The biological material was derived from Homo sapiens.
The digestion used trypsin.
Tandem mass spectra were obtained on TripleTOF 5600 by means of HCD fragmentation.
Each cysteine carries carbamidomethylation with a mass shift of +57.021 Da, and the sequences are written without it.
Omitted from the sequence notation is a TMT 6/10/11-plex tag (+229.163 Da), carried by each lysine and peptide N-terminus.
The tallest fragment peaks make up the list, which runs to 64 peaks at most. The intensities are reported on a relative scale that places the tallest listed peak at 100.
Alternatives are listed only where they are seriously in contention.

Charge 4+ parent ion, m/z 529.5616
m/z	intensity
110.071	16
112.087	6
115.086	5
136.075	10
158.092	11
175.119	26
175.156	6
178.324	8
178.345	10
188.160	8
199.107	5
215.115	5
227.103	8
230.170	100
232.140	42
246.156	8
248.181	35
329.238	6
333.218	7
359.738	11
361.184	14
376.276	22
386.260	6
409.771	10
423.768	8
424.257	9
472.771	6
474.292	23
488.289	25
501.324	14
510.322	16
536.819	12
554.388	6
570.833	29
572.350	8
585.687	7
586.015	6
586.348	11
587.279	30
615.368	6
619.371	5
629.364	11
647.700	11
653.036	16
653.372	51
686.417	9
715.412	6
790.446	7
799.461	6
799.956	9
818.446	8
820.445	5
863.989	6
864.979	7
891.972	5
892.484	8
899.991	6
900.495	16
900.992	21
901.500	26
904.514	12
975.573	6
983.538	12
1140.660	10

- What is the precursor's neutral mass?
  Taking the proton mass 1.00728 off the m/z and then multiplying by 4 gives 2114.217 Da.

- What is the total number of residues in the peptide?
  The peptide is 12 residues long.

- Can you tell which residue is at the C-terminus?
  Arginine, written R.

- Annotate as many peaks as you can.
  175.119	y1+
232.140	y2+
361.184	y3+
587.279	y5+
472.771	y6++
1140.660	y8+
570.833	y8++
359.738	b2++
423.768	b3++
975.573	b4+
488.289	b4++
536.819	b5++
586.348	b6++
510.322	b7+++
585.687	b9+++
158.092	y1-NH3+
215.115	y2-NH3+
333.218	a1+
554.388	internal PVK
615.368	internal KQE
112.087	Imm-R-NH3
230.170	cleaved tag

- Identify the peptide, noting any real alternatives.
  * MKQEPVKPEEGR, 0.99

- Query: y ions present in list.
  y1, y2, y3, y5, y6 and y8.

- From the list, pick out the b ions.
  b2, b3, b4, b5, b6, b7 and b9.

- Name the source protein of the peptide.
  Transforming protein RhoA (RHOA, P61586), residues 134 to 145.